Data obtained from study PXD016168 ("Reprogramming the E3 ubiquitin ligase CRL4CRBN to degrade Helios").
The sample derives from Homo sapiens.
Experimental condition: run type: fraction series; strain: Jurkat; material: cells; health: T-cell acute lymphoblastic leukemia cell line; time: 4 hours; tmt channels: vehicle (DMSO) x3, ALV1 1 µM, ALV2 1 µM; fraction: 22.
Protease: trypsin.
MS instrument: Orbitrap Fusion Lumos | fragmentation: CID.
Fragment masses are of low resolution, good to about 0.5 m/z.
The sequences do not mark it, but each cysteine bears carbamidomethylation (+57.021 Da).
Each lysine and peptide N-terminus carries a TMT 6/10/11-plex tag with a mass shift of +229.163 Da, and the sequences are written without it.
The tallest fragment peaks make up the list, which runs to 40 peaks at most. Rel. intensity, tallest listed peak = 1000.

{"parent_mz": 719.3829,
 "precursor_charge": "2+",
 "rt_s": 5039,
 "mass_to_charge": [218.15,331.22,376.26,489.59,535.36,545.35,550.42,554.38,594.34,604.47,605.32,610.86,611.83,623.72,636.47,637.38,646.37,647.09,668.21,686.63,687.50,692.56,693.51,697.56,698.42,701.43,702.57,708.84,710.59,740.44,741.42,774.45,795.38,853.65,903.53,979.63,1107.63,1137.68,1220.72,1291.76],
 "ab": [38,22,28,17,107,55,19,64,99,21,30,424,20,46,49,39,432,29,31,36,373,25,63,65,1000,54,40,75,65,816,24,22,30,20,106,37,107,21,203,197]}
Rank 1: AAYYPPSQIAQ, 99%
Modifications: only the fixed ones
Elemental formula: C64[13C]4H101N14[15N]O19
Error: +0.7 ppm
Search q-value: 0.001
Source protein: Polyadenylate-binding protein 1 (PABPC1, P11940)
Taxon: Homo sapiens
Precursor neutral mass: 1436.751 Da
Specificity: one end was not made by the enzyme
Annotation:
| m/z | ion |
|---|---|
| 218.15 | y2 |
| 331.22 | y3 |
| 535.36 | b3 |
| 698.42 | b4 |
| 710.59 | parent-H2O^2 |
| 740.44 | y7 |
| 741.42 | y7 13C |
| 795.38 | b5 |
| 903.53 | y8 |
| 979.63 | b7 |
| 1107.63 | b8 |
| 1137.68 | y10 |
| 1220.72 | b9 |
| 1291.76 | b10 |